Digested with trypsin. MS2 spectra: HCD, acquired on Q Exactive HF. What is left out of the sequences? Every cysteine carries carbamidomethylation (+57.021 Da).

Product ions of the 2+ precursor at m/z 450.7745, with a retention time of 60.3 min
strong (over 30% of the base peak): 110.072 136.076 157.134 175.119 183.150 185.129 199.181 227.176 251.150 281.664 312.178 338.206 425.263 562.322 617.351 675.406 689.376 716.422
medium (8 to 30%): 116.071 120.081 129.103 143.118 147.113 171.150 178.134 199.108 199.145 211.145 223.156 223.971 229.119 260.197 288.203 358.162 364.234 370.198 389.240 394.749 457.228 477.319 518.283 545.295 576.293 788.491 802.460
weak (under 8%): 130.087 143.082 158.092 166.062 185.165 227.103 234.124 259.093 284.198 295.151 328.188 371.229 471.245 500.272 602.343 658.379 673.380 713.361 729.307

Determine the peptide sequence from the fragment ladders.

The precursor m/z of 450.7745 at charge 2+ translates to a neutral mass of 899.534 Da.

From a start of water plus a proton (19.018), the y ions read from the C-terminal end:
y1 147.113: +128.095 = K
y2 260.197: +113.084 = L/I
y3 389.240: +129.043 = E
y4 518.283: +129.043 = E
y5 617.351: +99.068 = V
y6 716.422: +99.071 = V
Remaining mass between the last y ion and MH+: 184.12 = possibly A + L/I

For the b series, read from the N-terminus and start from a proton (1.007):
b2 185.129: +184.122 = possibly A + L/I
b3 284.198: +99.069 = V

Sequence with mass gaps: [184.122 Da]VVEELK. Each L may be isoleucine.

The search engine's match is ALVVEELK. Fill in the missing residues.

- AL: calculated 184.121, observed 184.122
Peptide mass: 899.533 Da (calculated).

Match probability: 99%
Ions assigned: 157.134 [a(2)]; 716.422 [y(6)]; 617.351 [y(5)]; 185.129 [b(2)]; 518.283 [y(4)]; 260.197 [y(2)]; 457.228 [internal VVEE]; 147.113 [y(1)]; 358.162 [internal VEE]; 129.103 [y(1)-H2O]; 389.240 [y(3)]; 371.229 [y(3)-H2O]; 500.272 [y(4)-H2O]; 328.188 [internal VVE]; 130.087 [y(1)-NH3]; 471.245 [internal VEEL]; 284.198 [b(3)]